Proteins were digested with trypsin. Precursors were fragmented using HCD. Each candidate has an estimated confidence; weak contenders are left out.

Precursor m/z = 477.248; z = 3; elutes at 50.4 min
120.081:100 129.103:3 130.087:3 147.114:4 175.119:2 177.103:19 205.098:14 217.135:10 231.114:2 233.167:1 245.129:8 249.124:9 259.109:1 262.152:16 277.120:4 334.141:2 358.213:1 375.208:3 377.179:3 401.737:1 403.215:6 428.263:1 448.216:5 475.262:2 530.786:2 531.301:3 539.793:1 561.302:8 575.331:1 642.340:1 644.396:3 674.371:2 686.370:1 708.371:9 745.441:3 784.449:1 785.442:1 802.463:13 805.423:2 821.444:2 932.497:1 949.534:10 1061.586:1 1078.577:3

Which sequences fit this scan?
FGFEFGTLRPMK
Probability correct: 0.99

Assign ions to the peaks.
120.081 -> F immonium; 129.103 -> y1-H2O; 130.087 -> y1-NH3; 147.114 -> y1; 177.103 -> a2; 205.098 -> b2; 249.124 -> int FE-CO; 259.109 -> int FE-H2O; 277.120 -> int FE; 334.141 -> int GFE; 375.208 -> y3; 401.737 -> y7++; 428.263 -> int GTLR; 530.786 -> y9-H2O++; 539.793 -> y9++; 644.396 -> y5; 745.441 -> y6; 784.449 -> y7-H2O; 785.442 -> y7-NH3; 802.463 -> y7; 949.534 -> y8; 1078.577 -> y9

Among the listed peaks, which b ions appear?
b2.

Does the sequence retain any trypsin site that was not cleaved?
None.

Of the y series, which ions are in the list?
y1, y3, y5, y6, y7, y8 and y9.

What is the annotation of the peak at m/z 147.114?
Ion: y1. m/z: 147.114. Corresponds to the last residue (K), charge 1+.